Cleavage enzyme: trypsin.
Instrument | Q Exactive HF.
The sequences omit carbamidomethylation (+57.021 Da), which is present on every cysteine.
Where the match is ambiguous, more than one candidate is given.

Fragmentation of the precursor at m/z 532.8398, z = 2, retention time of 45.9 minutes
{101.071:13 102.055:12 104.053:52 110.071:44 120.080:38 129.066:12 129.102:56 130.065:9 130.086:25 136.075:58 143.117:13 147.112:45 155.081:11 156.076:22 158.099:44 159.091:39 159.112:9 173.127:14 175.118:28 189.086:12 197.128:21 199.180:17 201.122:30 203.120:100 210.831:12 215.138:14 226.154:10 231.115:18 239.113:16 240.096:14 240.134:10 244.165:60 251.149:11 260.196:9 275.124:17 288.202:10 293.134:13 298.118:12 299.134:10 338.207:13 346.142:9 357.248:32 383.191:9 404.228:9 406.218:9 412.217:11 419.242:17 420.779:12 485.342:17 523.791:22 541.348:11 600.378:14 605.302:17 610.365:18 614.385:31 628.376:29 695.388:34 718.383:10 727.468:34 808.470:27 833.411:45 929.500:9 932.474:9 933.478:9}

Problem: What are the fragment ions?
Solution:
101.07 → Imm-Q
102.06 → Imm-E
129.10 → y(1)-H2O
130.09 → y(1)-NH3
147.11 → y(1)
197.13 → a(2)
260.20 → y(2)
338.21 → b(3)
357.25 → y(3)
420.78 → y(7)^2
485.34 → y(4)
614.39 → y(5)
727.47 → y(6)

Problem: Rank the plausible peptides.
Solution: (pyro)-QILLEKPIK
Match probability: 0.99